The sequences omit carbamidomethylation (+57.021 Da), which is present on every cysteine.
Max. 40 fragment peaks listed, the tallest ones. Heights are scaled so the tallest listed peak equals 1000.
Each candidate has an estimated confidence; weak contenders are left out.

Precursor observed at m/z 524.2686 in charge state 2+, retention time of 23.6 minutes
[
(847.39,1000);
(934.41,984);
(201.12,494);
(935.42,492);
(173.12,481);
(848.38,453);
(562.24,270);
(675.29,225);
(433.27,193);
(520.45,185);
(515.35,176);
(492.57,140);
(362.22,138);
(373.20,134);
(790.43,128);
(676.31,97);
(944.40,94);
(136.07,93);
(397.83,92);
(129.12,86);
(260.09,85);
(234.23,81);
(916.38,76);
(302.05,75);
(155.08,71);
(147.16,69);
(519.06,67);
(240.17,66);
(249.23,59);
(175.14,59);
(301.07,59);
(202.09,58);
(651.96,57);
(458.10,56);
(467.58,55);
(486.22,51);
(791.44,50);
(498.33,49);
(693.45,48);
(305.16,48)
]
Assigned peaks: 147.16 y1, 234.23 y2, 305.16 y3, 362.22 y4, 433.27 y5, 562.24 y6, 675.29 y7, 790.43 y8, 847.39 y9, 934.41 y10, 201.12 b2, 373.20 b4, 486.22 b5, 129.12 y1-H2O, 916.38 y10-H2O, 240.17 b3-H2O, 173.12 a2, 515.35 precursor-H2O++, 676.31 y7 13C, 791.44 y8 13C, 848.38 y9 13C, 935.42 y10 13C
Sequences that fit:
  LSGDLEAGASK, probability 0.99
Monoisotopic mass: 1046.5244 Da; Intensity explained: 80%; Backbone bonds with an ion: 10 of 10; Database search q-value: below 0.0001; Protein's organism: Mus musculus; Precursor neutral mass: 1046.523 Da

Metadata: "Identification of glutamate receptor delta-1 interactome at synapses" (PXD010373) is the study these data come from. The analysed material came from Mus musculus. The protease here was trypsin. Fragmentation: HCD; instrument: Orbitrap Fusion Lumos. The fragment scans are low resolution (about ±0.5 m/z).